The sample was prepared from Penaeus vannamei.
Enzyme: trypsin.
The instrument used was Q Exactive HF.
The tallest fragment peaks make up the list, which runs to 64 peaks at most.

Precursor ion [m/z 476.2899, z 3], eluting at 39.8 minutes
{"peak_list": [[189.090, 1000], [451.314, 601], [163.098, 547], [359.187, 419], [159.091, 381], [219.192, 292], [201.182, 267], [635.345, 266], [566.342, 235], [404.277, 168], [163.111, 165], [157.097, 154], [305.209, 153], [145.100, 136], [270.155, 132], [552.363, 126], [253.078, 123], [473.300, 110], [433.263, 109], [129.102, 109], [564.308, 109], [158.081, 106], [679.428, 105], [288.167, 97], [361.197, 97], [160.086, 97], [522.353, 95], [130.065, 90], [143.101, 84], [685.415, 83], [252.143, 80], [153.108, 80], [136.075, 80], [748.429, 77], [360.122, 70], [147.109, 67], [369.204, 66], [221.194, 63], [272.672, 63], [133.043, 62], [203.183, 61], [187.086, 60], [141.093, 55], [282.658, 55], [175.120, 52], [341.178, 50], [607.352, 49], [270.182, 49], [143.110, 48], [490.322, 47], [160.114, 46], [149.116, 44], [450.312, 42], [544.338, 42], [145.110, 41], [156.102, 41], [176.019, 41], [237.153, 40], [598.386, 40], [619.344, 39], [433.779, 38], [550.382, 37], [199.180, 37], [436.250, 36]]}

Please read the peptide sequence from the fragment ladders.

Since the precursor at m/z 476.2899 has charge 3+, its neutral mass is 1425.848 Da.

For the y series, read from the C-terminus and start from water plus a proton (19.018):
y1 451.314: +432.296 = K(+304.21)
y2 566.342: +115.028 = D
y3 679.428: +113.086 = L/I
Mass difference, last y ion to MH+: 747.43 = unidentified residues

b series, N-terminal end first, starting from the mass of a proton (1.007):
b1 404.277: +403.270 = V with the terminal +304.21
b2 564.308: +160.031 = C(+57.02)
b3 635.345: +71.037 = A
b4 748.429: +113.084 = L/I
Mass difference, last b ion to MH+ minus H2O: 660.42 = unidentified residues

So the match is [iTRAQ8plex]-VC[Carbamidomethyl]AIIDK[iTRAQ8plex], and its mass works out to 1425.847 Da. Caveat: nothing in these steps tells L from I.

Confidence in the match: 99%
Fragment annotation:
133.043: imm. C(cam)
305.209: whole tag
404.277: b1
451.314: y1
564.308: b2
566.342: y2
607.352: a3
635.345: b3
679.428: y3
748.429: b4